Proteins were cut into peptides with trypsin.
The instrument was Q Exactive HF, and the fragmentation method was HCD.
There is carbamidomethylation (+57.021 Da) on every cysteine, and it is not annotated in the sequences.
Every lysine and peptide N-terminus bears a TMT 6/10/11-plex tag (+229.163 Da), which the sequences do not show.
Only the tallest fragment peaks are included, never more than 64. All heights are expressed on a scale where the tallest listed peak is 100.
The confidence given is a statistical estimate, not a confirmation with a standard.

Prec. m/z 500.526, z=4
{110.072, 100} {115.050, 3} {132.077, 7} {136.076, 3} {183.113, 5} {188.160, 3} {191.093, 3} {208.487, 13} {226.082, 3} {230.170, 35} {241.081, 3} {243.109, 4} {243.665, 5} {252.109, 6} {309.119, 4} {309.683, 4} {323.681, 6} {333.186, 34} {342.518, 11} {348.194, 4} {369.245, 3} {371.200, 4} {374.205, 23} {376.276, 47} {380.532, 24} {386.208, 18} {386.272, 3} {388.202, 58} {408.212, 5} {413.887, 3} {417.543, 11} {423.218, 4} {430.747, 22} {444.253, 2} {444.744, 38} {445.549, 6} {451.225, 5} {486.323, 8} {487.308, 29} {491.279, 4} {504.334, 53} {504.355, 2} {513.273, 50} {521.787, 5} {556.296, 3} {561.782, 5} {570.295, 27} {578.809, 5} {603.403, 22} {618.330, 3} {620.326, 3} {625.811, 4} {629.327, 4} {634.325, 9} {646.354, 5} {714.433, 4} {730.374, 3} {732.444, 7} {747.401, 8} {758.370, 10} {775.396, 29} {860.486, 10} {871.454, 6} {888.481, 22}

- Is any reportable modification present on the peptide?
  Modifications to report: none.

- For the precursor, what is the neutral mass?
  By the relation M = (m/z − 1.00728) × 4, M is 1998.075 Da.

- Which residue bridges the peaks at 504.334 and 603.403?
  The spacing of 99.069 matches valine (V), whose residue mass is 99.068.

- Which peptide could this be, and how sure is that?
  RMEELHNQEVQK
Est. probability: 99%

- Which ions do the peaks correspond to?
  m/z 110.072: immonium H
m/z 388.202: b4^2
m/z 504.334: y2
m/z 513.273: b6^2
m/z 376.276: y1
m/z 444.744: b5^2
m/z 230.170: cleaved tag
m/z 487.308: y2-NH3
m/z 775.396: b4
m/z 570.295: b7^2
m/z 380.532: b7^3
m/z 603.403: y3
m/z 888.481: b5
m/z 342.518: b6^3
m/z 860.486: a5
m/z 758.370: b4-NH3
m/z 634.325: b8^2
m/z 486.323: y2-H2O
m/z 747.401: a4
m/z 732.444: y4
m/z 323.681: b3^2
m/z 871.454: b5-NH3
m/z 252.109: int. HN
m/z 561.782: b7-NH3^2
m/z 646.354: b3
m/z 625.811: b8-NH3^2
m/z 243.109: int. NQ
m/z 423.218: b8^3
m/z 629.327: b3-NH3
m/z 714.433: y4-H2O
m/z 386.272: b1

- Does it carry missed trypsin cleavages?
  1, after R1.

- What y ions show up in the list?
  y1, y2, y3 and y4.